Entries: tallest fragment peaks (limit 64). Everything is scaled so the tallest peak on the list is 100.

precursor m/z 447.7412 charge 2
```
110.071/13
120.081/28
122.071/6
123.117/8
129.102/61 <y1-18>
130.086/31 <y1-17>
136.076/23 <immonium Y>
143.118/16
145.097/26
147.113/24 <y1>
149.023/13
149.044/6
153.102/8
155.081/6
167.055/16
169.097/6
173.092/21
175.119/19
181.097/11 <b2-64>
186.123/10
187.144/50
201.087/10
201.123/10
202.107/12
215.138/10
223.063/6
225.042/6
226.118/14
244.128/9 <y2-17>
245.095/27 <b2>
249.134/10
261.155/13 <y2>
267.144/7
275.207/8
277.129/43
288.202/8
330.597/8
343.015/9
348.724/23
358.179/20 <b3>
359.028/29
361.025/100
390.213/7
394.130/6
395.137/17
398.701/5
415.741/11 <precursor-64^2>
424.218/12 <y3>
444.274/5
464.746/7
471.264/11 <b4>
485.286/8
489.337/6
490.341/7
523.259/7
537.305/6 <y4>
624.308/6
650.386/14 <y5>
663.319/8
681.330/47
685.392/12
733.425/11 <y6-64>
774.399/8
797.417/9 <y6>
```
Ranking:
#1 PM(+15.99)LLYNK	fairly confident
#2 P(+15.99)MLLYNK	doubtful
These differ only in where the modification sits.
Chemical formula: C41H67N9O11S | Monoisotopic mass: 893.4681 Da | Backbone bonds with an ion: 6 of 6 | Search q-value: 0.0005 | Species: Homo sapiens | Observed mass: 893.468 Da | Residues whose order the peaks leave open: none

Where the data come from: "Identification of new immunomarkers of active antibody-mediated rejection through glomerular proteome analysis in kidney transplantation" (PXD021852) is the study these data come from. The sample derives from Homo sapiens. Recorded for this sample: material: laser-microdissected glomeruli from FFPE kidney allograft biopsy. Protease used: trypsin. Tandem mass spectra were obtained on Orbitrap Fusion Lumos.